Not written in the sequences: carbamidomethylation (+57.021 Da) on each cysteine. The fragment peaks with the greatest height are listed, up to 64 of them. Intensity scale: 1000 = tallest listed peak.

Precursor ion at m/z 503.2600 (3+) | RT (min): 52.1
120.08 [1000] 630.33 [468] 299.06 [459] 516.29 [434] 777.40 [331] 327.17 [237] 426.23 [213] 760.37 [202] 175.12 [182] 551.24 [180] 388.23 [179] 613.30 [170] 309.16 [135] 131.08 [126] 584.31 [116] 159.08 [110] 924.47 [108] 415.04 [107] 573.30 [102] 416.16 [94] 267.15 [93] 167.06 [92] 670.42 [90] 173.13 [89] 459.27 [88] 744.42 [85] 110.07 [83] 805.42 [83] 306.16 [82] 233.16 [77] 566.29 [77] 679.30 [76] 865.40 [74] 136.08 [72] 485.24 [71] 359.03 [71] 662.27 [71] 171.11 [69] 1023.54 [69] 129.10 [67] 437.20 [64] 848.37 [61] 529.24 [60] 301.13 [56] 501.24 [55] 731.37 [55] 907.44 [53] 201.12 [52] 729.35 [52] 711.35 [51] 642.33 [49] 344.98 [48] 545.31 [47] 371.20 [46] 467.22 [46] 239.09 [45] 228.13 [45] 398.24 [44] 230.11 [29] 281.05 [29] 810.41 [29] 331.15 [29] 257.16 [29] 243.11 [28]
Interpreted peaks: [(120.08, "F immonium"), (630.33, "y6+"), (516.29, "y5+"), (777.40, "y7+"), (327.17, "internal PTQ"), (426.23, "internal PTQV"), (760.37, "y7-NH3+"), (175.12, "y1+"), (388.23, "y3+"), (613.30, "y6-NH3+"), (309.16, "internal PTQ-H2O"), (131.08, "a2+"), (584.31, "b6+"), (159.08, "b2+"), (924.47, "y8+"), (573.30, "internal PTQVF"), (459.27, "y4+"), (566.29, "b6-H2O+"), (485.24, "b5+"), (1023.54, "y9+"), (731.37, "b7+"), (907.44, "y8-NH3+"), (371.20, "y3-NH3+"), (467.22, "b5-H2O+"), (228.13, "a3+"), (230.11, "internal TQ"), (257.16, "y2-NH3+"), (243.11, "internal NGA")]
Proposed peptide: ASPTQVFFNGANVR
How sure: almost certain, 99%
Mods: none
Calculated mass: 1506.7579 Da
From protein: ATP synthase F(1) complex subunit delta, mitochondrial (ATP5F1D, P30049)
Protein positions: 43-56
Neutral mass: 1506.758 Da
Order not fixed by the main ion series: A1-S2, P3-Q5, N12-V13

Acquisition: The sample is from Homo sapiens. Precursor fragmentation: HCD.